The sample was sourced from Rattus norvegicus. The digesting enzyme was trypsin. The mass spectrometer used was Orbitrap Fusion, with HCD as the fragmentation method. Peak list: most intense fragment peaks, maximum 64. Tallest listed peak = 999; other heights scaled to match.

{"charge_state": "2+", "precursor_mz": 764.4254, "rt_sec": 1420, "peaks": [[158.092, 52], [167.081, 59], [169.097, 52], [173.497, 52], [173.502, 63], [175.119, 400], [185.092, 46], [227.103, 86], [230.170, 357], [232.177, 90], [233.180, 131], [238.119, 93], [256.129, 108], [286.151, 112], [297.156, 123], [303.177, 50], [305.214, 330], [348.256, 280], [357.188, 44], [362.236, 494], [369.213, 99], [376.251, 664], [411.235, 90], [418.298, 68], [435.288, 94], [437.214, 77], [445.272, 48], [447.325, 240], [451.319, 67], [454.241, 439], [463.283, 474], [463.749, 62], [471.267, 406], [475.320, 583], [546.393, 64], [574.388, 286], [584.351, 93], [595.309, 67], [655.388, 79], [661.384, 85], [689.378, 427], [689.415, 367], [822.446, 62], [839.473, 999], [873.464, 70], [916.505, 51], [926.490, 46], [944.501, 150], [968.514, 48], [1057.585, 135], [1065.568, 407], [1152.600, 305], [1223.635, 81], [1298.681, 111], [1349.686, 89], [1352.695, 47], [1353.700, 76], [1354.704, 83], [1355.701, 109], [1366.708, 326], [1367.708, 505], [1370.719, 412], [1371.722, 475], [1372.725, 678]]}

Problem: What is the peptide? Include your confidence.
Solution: (tmtpro)-ASPEPSALPAQR
Chance of being right: 0.99

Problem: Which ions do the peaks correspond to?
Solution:
175.119 y1
303.177 y2
471.267 y4
584.351 y5
655.388 y6
839.473 y8
968.514 y9
1065.568 y10
1152.600 y11
376.251 b1
463.283 b2
689.378 b4
873.464 b6
944.501 b7
1057.585 b8
158.092 y1-NH3
286.151 y2-NH3
357.188 y3-NH3
454.241 y4-NH3
822.446 y8-NH3
411.235 y8-H2O(2+)
445.272 b2-H2O
926.490 b7-H2O
348.256 a1
435.288 a2
661.384 a4
916.505 a7
167.081 internal-SP-H2O
169.097 internal-PA
185.092 internal-SP
227.103 internal-PE
238.119 internal-PSA-H2O
256.129 internal-PSA
297.156 internal-PAQ
369.213 internal-PSAL
595.309 internal-PEPSAL
305.214 intact tag

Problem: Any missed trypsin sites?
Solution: Missed cleavages: none.